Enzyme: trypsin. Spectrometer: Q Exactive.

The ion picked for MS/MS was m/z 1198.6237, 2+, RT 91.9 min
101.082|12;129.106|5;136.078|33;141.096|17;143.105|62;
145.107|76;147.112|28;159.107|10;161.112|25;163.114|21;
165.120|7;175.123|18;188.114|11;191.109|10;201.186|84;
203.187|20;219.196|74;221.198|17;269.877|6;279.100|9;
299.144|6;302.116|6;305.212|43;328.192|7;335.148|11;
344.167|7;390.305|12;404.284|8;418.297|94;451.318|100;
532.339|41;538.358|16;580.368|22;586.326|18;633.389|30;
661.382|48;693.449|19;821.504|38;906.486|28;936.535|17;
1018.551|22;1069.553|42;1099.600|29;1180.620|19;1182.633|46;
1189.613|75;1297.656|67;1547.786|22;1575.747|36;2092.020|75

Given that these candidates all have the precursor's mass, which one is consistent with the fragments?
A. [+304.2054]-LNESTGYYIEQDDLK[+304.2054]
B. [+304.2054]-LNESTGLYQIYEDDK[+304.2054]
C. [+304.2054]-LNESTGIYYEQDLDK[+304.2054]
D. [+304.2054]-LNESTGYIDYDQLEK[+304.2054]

Selected: D, [+304.2054]-LNESTGYIDYDQLEK[+304.2054]. Match counts for b and y ions: 7 for A, 7 for B, 7 for C and 15 for D.

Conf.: 0.99
Labelled peaks:
mz,ion
451.32,y1
580.37,y2
693.45,y3
821.50,y4
936.54,y5
1099.60,y6
1547.79,y10
418.30,b1
532.34,b2
661.38,b3
906.49,b6
1069.55,b7
1182.63,b8
1297.66,b9
1575.75,b11
390.31,a1
633.39,a3
1189.61,prec-H2O^2+
279.10,int DY
136.08,imm. Y
305.21,tag ion